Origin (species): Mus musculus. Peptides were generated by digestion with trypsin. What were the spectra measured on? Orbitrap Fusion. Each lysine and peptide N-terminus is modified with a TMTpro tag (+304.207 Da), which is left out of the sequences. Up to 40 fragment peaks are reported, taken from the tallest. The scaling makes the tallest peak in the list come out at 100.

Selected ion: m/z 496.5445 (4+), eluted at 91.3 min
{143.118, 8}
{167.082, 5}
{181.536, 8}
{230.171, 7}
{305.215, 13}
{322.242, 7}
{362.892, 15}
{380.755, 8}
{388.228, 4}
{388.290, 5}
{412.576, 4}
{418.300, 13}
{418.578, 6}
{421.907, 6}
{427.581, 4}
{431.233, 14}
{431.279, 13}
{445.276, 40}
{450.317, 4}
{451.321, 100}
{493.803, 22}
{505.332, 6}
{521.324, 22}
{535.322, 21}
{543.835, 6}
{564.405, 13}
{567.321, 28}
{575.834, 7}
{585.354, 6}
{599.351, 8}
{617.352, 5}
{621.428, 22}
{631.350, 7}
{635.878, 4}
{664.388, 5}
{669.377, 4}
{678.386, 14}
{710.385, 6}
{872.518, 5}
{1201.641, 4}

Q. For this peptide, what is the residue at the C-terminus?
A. Lysine, written K.

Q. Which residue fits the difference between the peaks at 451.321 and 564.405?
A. The separation is 113.084, consistent with leucine or isoleucine (L/I) at residue mass 113.084.

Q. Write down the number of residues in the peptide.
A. Number of residues: 12.

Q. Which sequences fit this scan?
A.
1. ISVREPM(ox)QTGIK (confidence 99%)

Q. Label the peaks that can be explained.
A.
- whole tag, 305.215
- b4++, 380.755
- b1+, 418.300
- b5++, 445.276
- y1+, 451.321
- b6++, 493.803
- b2+, 505.332
- y2+, 564.405
- b7++, 567.321
- y3+, 621.428
- b8++, 631.350
- b10++, 710.385
- b5-NH3+, 872.518

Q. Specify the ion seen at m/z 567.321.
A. m/z: 567.321 | Ion: b7++ | Description: the first 7 residues (ISVREPM), charge 2+

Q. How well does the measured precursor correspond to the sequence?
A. Using the theoretical m/z of 496.5443, one obtains an error of +0.5 ppm.

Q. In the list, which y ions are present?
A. y1, y2 and y3.